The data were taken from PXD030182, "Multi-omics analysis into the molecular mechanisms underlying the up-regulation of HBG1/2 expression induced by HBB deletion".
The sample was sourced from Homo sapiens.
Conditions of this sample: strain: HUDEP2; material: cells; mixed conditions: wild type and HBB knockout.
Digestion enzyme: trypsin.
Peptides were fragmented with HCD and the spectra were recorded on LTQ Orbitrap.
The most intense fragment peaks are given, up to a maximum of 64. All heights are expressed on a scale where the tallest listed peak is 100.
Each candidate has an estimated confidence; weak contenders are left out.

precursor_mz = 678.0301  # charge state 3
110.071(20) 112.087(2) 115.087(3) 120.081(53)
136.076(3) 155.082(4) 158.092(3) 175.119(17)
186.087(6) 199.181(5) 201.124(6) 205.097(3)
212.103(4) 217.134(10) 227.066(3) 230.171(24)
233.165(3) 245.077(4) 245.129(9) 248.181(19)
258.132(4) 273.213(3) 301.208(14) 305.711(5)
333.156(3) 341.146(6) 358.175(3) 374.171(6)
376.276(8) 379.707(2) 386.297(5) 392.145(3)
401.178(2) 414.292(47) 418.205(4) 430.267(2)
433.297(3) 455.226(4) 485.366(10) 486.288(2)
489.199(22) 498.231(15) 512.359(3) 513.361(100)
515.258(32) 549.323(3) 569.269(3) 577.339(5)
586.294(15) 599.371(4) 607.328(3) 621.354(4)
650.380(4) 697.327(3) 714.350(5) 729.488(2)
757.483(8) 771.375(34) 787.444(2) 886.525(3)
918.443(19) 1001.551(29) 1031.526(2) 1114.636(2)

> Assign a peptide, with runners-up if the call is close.
[TMT6plex]-ALVPFEDLFGQAPGGER, probability 99%

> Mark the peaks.
m/z 112.087: immonium R-NH3
m/z 120.081: immonium F
m/z 155.082: internal-PG
m/z 158.092: y1-NH3
m/z 175.119: y1
m/z 186.087: internal-GQ
m/z 205.097: internal-FG
m/z 212.103: internal-PGG
m/z 217.134: internal-PF-CO
m/z 227.066: internal-ED-H2O
m/z 230.171: cleaved tag
m/z 245.077: internal-ED
m/z 245.129: internal-PF
m/z 258.132: y5 2+
m/z 273.213: a1
m/z 301.208: b1
m/z 333.156: internal-FGQ
m/z 341.146: internal-PGGE
m/z 374.171: internal-PFE
m/z 386.297: a2
m/z 392.145: internal-FED
m/z 401.178: y4-NH3
m/z 414.292: b2
m/z 418.205: y4
m/z 485.366: a3
m/z 489.199: internal-PFED
m/z 498.231: y5-NH3
m/z 513.361: b3
m/z 515.258: y5
m/z 569.269: y6-NH3
m/z 586.294: y6
m/z 697.327: y7-NH3
m/z 714.350: y7
m/z 729.488: a5
m/z 757.483: b5
m/z 771.375: y8
m/z 886.525: b6
m/z 918.443: y9
m/z 1001.551: b7
m/z 1031.526: y10
m/z 1114.636: b8